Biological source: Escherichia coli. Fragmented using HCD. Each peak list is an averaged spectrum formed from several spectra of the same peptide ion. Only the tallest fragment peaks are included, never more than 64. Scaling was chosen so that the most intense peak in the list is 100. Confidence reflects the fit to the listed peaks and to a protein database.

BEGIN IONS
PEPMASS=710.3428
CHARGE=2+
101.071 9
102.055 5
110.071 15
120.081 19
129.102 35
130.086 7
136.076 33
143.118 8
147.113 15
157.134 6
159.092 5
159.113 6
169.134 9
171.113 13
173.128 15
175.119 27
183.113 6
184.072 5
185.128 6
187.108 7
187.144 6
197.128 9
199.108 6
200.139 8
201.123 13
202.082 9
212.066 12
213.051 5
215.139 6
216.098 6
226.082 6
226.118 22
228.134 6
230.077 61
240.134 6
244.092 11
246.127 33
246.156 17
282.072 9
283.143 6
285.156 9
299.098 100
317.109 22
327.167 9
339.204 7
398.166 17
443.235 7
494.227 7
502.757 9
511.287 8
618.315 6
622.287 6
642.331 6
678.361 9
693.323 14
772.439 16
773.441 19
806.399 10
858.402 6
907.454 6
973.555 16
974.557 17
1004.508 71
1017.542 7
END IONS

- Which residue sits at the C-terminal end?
  K (lysine).

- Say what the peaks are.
  101.071 immonium Q | 129.102 y1-18 | 130.086 y1-17 | 147.113 y1 | 157.134 internal LA-28 | 159.113 internal SV-28 | 169.134 internal VP-28 | 171.113 internal PT-28 | 185.128 internal LA | 187.108 internal SV | 187.144 internal TL-28 | 197.128 internal VP | 199.108 internal PT | 202.082 a2 | 212.066 b2-18 | 213.051 b2-17 | 215.139 internal TL | 230.077 b2 | 299.098 b3-18 | 317.109 b3 | 398.166 b4-18 | 494.227 y4 | 502.757 y9^2 | 511.287 internal PTLAQ | 622.287 y5 | 642.331 internal PTLAQM | 693.323 y6 | 907.454 y8 | 1004.508 y9

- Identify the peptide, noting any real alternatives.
  NDSVPTLAQMTDK (very high)

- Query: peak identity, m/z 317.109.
  m/z 317.109 corresponds to b3, i.e. the first 3 residues (NDS), charge 1+.

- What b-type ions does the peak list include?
  b2 and b3.